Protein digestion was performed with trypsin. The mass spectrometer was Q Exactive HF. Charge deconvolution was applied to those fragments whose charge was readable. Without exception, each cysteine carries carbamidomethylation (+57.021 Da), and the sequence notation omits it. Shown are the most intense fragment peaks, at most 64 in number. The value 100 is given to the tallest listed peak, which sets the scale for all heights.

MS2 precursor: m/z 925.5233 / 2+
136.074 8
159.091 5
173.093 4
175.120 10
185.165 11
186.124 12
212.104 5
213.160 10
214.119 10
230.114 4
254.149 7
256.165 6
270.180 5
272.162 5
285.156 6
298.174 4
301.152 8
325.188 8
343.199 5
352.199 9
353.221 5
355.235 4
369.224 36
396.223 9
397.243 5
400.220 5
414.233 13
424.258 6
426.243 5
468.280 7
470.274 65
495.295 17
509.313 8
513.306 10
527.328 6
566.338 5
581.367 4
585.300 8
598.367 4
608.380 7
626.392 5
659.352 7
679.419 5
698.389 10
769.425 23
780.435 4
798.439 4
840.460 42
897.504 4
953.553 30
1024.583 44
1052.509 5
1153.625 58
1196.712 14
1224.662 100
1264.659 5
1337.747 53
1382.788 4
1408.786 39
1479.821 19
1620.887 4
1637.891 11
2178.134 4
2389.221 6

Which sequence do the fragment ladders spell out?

The 2+ precursor ion, m/z 925.5233, has neutral mass 1849.032 Da.

From the C-terminus, the y series, with water plus one proton (19.018) as its origin:
y1 175.120: +156.102 = R
y3 369.224: +194.104 = perhaps P + P
y4 470.274: +101.050 = T
y5 585.300: +115.026 = D
y6 698.389: +113.089 = L/I
y7 769.425: +71.036 = A
y8 840.460: +71.035 = A
y9 953.553: +113.093 = L/I
y10 1024.583: +71.030 = A
y11 1153.625: +129.042 = E
y12 1224.662: +71.037 = A
y13 1337.747: +113.085 = L/I
y14 1408.786: +71.039 = A
y15 1479.821: +71.035 = A
y17 1637.891: +158.070 = possibly A + S, or G + T
From the last y ion to the whole peptide (MH+): 212.15 = possibly L/I + V

Here is the b series, read from the N-terminus and starting from a proton (1.007):
b2 213.160: +212.153 = possibly L/I + V
b3 270.180: +57.020 = G
b ion 513.306: +243.126 = possibly D + K, or R + S
b ion 626.392: +113.086 = L/I
b ion 897.504: +271.112 = possibly D + R

Across the two ladders, b 270.180 to the complement of y 1479.821: 101.05 = T

These singly charged ions give only part of the sequence: <gap 212.153>GTAALAEALAALDT<gap 194.104>R. L is written for L/I.

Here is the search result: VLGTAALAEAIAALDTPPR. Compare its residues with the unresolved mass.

212.153 = VL (calculated 212.152)
194.104 = PP (calculated 194.106)
Its calculated mass is 1849.031 Da, and the precursor gives 1849.032.

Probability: 99%
Annotation:
- y1+, 175.120
- y3+, 369.224
- y4+, 470.274
- y5+, 585.300
- y6+, 698.389
- y7+, 769.425
- y8+, 840.460
- y9+, 953.553
- y10+, 1024.583
- y11+, 1153.625
- y12+, 1224.662
- y13+, 1337.747
- y14+, 1408.786
- y15+, 1479.821
- y17+, 1637.891
- b2+, 213.160
- b3+, 270.180
- b6+, 513.306
- b7+, 626.392
- b10+, 897.504
- y3-NH3+, 352.199
- b4-H2O+, 353.221
- b5-H2O+, 424.258
- b6-H2O+, 495.295
- b7-H2O+, 608.380
- b8-H2O+, 679.419
- a2+, 185.165
- int. TA, 173.093
- int. GTA-H2O, 212.104
- int. GTA, 230.114
- int. LGT-H2O, 254.149
- int. AAL, 256.165
- int. LGT, 272.162
- int. GTAA, 301.152
- int. LGTA, 343.199